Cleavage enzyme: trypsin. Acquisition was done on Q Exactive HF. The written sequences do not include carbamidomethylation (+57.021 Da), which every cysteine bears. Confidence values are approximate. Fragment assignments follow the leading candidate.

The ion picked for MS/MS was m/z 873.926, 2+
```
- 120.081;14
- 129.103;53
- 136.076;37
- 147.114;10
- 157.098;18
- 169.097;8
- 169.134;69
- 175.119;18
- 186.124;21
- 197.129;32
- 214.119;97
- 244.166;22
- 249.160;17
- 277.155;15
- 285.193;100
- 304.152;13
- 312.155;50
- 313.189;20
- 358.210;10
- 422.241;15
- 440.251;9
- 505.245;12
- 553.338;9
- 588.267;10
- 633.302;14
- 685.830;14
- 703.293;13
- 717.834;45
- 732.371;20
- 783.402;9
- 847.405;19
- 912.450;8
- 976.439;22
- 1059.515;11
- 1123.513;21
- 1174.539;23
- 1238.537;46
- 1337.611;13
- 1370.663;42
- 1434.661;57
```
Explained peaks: {"y1": 147.114, "y2": 244.166, "y3": 358.210, "y4": 505.245, "y5": 633.302, "y6": 732.371, "y7": 847.405, "y8": 976.439, "y9": 1123.513, "y10": 1238.537, "y11": 1337.611, "y12": 1434.661, "y12^2": 717.834, "b2": 157.098, "b3": 214.119, "b4": 313.189, "y7-CH4SO": 783.402, "y8-CH4SO": 912.450, "y9-CH4SO": 1059.515, "y10-CH4SO": 1174.539, "y12-CH4SO": 1370.663, "y12-CH4SO^2": 685.830, "a2": 129.103, "a3": 186.124, "a4": 285.193, "internal VP-CO": 169.134, "internal VP": 197.129, "internal PVD": 312.155, "internal PVDFE": 588.267, "internal PVDFED": 703.293, "immonium F": 120.081}
Shortlist: {"VGGVPVDFEDVQM[Oxidation]NPK": 0.99}
Mods: oxidation on M13 | Molecular formula: C76H119N19O26S | Monoisotopic mass: 1745.8294 Da | Share of listed intensity explained: 87% | Cleavages seen: 14 of 15 | Order not shown by the fragments: V1-G2